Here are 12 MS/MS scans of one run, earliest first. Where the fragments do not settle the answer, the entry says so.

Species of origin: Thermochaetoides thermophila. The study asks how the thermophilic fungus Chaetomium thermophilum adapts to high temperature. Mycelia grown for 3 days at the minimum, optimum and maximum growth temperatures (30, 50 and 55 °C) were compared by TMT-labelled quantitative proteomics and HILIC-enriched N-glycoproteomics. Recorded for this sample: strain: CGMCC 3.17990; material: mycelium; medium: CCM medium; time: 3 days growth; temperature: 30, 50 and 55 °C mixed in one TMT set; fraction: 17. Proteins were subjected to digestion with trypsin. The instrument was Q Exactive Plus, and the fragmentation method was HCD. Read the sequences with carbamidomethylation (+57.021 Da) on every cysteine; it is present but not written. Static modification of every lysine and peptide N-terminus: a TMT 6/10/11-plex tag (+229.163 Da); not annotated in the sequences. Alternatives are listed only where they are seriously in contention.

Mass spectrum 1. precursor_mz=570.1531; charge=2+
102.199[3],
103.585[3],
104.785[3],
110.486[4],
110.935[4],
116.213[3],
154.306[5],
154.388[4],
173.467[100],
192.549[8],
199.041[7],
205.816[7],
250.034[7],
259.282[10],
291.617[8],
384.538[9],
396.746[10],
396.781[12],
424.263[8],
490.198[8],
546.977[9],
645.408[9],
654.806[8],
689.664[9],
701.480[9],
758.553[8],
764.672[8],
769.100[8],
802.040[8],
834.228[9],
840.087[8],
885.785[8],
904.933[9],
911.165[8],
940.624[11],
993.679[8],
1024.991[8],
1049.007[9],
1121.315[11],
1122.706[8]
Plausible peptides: none found

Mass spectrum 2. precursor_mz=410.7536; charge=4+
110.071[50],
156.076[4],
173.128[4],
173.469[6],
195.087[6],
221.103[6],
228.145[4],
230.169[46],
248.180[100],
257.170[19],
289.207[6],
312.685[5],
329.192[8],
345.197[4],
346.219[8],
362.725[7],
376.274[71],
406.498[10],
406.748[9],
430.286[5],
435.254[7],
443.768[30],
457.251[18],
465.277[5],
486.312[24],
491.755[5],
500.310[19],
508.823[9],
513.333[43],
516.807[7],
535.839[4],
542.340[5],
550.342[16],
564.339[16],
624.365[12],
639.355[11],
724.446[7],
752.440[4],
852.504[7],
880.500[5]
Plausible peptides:
1. RATQLSLQHK (weak, 60%)
2. something else (weak, 40%)
Marked peaks:
110.071[50] = imm H,
156.076[4] = ?,
173.128[4] = ?,
173.469[6] = ?,
195.087[6] = ?,
221.103[6] = ?,
228.145[4] = ?,
230.169[46] = intact tag,
248.180[100] = ?,
257.170[19] = y2 2+,
289.207[6] = ?,
312.685[5] = y3-NH3 2+,
329.192[8] = ?,
345.197[4] = ?,
346.219[8] = ?,
362.725[7] = ?,
376.274[71] = y1,
406.498[10] = p-NH3 4+,
406.748[9] = p-NH3 4+ 13C,
430.286[5] = ?,
435.254[7] = b6-NH3 2+,
443.768[30] = b6 2+,
457.251[18] = ?,
465.277[5] = ?,
486.312[24] = ?,
491.755[5] = ?,
500.310[19] = b7 2+,
508.823[9] = ?,
513.333[43] = y2,
516.807[7] = ?,
535.839[4] = ?,
542.340[5] = ?,
550.342[16] = ?,
564.339[16] = b8 2+,
624.365[12] = y3-NH3,
639.355[11] = ?,
724.446[7] = ?,
752.440[4] = ?,
852.504[7] = ?,
880.500[5] = ?

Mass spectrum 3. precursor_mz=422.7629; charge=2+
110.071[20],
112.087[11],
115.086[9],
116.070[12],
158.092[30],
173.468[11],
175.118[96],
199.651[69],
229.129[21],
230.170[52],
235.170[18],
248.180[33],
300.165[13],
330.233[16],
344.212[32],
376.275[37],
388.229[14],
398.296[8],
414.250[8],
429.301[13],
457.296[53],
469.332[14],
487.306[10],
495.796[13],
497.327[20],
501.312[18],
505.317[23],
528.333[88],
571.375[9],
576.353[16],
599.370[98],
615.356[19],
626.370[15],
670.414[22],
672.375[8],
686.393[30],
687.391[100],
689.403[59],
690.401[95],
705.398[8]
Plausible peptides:
1. GVAAAAR (weak, 40%)
2. something else (weak, 60%)
Marked peaks:
110.071[20] = ?,
112.087[11] = imm R-NH3,
115.086[9] = ?,
116.070[12] = ?,
158.092[30] = y1-NH3,
173.468[11] = ?,
175.118[96] = y1,
199.651[69] = ?,
229.129[21] = y2-NH3,
230.170[52] = intact tag,
235.170[18] = ?,
248.180[33] = ?,
300.165[13] = y3-NH3,
330.233[16] = ?,
344.212[32] = ?,
376.275[37] = ?,
388.229[14] = y4,
398.296[8] = ?,
414.250[8] = p-NH3 2+,
429.301[13] = a3,
457.296[53] = b3,
469.332[14] = ?,
487.306[10] = ?,
495.796[13] = ?,
497.327[20] = ?,
501.312[18] = ?,
505.317[23] = ?,
528.333[88] = b4,
571.375[9] = a5,
576.353[16] = ?,
599.370[98] = b5,
615.356[19] = ?,
626.370[15] = ?,
670.414[22] = ?,
672.375[8] = ?,
686.393[30] = ?,
687.391[100] = ?,
689.403[59] = ?,
690.401[95] = ?,
705.398[8] = ?

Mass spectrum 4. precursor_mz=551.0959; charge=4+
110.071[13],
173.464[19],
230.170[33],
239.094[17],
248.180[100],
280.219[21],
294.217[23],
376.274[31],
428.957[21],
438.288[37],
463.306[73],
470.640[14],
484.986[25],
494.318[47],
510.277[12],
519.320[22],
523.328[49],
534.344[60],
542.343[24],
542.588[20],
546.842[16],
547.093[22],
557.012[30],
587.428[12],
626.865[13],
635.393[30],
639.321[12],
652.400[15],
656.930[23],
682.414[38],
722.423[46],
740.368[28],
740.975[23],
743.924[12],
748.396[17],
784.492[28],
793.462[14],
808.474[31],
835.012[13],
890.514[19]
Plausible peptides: unassigned

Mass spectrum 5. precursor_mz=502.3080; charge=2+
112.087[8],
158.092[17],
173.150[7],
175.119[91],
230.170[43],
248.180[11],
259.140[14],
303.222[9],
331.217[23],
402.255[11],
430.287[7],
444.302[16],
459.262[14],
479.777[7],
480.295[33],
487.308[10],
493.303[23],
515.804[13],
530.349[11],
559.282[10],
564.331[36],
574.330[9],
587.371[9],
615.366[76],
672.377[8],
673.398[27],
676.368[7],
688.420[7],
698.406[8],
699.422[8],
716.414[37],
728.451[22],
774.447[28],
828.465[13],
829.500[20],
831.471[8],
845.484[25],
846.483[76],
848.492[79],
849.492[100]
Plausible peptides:
1. TVGQITR (strong, 90%)
Modifications: only the fixed ones; Elemental formula: C40[13C]4H79N12[15N]O13
Marked peaks:
112.087[8] = imm R-NH3,
158.092[17] = y1-NH3,
173.150[7] = ?,
175.119[91] = y1,
230.170[43] = intact tag,
248.180[11] = ?,
259.140[14] = y2-NH3,
303.222[9] = a1,
331.217[23] = b1,
402.255[11] = ?,
430.287[7] = b2,
444.302[16] = ?,
459.262[14] = ?,
479.777[7] = ?,
480.295[33] = ?,
487.308[10] = b3,
493.303[23] = p-H2O 2+,
515.804[13] = ?,
530.349[11] = ?,
559.282[10] = ?,
564.331[36] = ?,
574.330[9] = y5,
587.371[9] = a4,
615.366[76] = b4,
672.377[8] = ?,
673.398[27] = y6,
676.368[7] = ?,
688.420[7] = ?,
698.406[8] = ?,
699.422[8] = ?,
716.414[37] = ?,
728.451[22] = b5,
774.447[28] = ?,
828.465[13] = ?,
829.500[20] = b6,
831.471[8] = ?,
845.484[25] = ?,
846.483[76] = ?,
848.492[79] = ?,
849.492[100] = ?

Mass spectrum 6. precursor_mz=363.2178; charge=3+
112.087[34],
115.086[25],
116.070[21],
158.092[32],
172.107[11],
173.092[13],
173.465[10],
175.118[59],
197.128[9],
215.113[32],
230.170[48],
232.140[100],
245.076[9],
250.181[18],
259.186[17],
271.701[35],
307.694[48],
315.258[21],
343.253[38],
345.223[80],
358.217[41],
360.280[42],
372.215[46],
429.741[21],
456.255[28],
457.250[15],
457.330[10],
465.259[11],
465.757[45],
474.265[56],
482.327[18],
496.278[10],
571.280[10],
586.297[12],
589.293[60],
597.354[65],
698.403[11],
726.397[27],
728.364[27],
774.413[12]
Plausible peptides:
1. LRDEIGR (very strong, 98%)
Modifications: only the fixed ones; Elemental formula: C43[13C]4H83N14[15N]O14
Marked peaks:
112.087[34] = imm R-NH3,
115.086[25] = ?,
116.070[21] = ?,
158.092[32] = y1-NH3,
172.107[11] = ?,
173.092[13] = ?,
173.465[10] = ?,
175.118[59] = y1,
197.128[9] = ?,
215.113[32] = y2-NH3,
230.170[48] = intact tag,
232.140[100] = y2,
245.076[9] = DE internal,
250.181[18] = b2 2+,
259.186[17] = ?,
271.701[35] = ?,
307.694[48] = b3 2+,
315.258[21] = a1,
343.253[38] = b1,
345.223[80] = y3,
358.217[41] = ?,
360.280[42] = ?,
372.215[46] = b4 2+,
429.741[21] = ?,
456.255[28] = y4-H2O,
457.250[15] = ?,
457.330[10] = ?,
465.259[11] = ?,
465.757[45] = ?,
474.265[56] = y4,
482.327[18] = b2-NH3,
496.278[10] = ?,
571.280[10] = y5-H2O,
586.297[12] = ?,
589.293[60] = y5,
597.354[65] = b3-NH3,
698.403[11] = ?,
726.397[27] = b4-NH3,
728.364[27] = y6-NH3,
774.413[12] = ?

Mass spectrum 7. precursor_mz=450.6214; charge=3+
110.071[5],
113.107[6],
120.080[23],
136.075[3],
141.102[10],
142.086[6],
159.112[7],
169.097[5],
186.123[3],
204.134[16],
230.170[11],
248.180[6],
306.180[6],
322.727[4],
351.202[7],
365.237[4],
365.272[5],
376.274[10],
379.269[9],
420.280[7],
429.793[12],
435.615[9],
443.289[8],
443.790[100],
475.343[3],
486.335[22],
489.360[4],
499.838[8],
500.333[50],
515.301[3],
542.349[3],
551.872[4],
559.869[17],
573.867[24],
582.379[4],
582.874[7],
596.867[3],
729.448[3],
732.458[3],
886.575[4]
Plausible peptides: none found

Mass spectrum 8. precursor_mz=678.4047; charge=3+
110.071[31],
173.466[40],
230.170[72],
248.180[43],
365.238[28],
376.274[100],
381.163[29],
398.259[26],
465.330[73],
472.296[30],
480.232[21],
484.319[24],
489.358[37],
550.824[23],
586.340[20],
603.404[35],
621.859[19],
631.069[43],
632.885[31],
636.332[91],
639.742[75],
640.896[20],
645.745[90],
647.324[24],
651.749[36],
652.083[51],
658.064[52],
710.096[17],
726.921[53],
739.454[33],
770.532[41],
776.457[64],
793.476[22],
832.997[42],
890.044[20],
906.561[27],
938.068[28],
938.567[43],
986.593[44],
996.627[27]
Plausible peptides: unassigned

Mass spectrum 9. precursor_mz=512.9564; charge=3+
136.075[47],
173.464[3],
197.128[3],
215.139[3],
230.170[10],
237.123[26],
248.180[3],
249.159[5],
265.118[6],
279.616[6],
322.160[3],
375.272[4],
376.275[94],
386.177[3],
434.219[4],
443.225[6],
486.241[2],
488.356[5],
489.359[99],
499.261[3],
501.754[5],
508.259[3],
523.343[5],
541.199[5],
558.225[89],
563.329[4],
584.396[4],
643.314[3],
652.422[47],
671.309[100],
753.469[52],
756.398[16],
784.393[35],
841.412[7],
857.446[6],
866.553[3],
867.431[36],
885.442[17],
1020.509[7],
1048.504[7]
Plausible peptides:
1. M(ox)FYPTYLK (very weak, 30%)
2. something else (moderate, 70%)
Marked peaks:
136.075[47] = imm Y,
173.464[3] = ?,
197.128[3] = ?,
215.139[3] = ?,
230.170[10] = intact tag,
237.123[26] = TY-CO internal,
248.180[3] = ?,
249.159[5] = ?,
265.118[6] = TY internal,
279.616[6] = ?,
322.160[3] = ?,
375.272[4] = ?,
376.275[94] = y1,
386.177[3] = ?,
434.219[4] = ?,
443.225[6] = ?,
486.241[2] = ?,
488.356[5] = ?,
489.359[99] = y2,
499.261[3] = ?,
501.754[5] = ?,
508.259[3] = ?,
523.343[5] = ?,
541.199[5] = ?,
558.225[89] = ?,
563.329[4] = ?,
584.396[4] = ?,
643.314[3] = ?,
652.422[47] = y3,
671.309[100] = ?,
753.469[52] = y4,
756.398[16] = a4,
784.393[35] = b4,
841.412[7] = ?,
857.446[6] = a5,
866.553[3] = ?,
867.431[36] = b5-H2O,
885.442[17] = b5,
1020.509[7] = a6,
1048.504[7] = b6

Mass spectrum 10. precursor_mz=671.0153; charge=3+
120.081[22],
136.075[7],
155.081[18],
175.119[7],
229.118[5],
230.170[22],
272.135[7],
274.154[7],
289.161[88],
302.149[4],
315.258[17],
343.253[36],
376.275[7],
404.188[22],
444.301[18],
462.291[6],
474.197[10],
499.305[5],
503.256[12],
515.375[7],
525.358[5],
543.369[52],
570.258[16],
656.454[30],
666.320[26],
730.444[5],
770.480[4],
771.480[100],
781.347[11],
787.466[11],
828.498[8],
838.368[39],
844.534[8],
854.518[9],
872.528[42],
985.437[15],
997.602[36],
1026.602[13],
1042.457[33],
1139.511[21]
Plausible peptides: unassigned

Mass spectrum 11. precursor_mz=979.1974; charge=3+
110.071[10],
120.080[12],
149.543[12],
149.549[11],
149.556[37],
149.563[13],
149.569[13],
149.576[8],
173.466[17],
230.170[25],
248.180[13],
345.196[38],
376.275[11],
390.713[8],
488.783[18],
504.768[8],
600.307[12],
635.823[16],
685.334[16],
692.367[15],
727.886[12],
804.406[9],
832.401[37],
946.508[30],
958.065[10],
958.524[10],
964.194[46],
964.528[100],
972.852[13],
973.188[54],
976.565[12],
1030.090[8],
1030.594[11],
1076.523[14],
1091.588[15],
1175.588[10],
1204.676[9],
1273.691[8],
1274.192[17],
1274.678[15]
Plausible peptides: none found

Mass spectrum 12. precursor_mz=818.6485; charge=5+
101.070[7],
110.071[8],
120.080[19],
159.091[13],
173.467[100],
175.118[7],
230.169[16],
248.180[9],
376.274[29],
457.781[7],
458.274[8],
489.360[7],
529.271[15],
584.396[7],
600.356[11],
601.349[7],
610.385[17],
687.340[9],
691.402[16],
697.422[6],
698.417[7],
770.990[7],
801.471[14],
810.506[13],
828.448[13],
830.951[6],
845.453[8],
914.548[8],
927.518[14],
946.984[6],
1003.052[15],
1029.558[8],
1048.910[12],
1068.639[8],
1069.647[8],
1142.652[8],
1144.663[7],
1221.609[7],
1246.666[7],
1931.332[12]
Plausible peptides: unassigned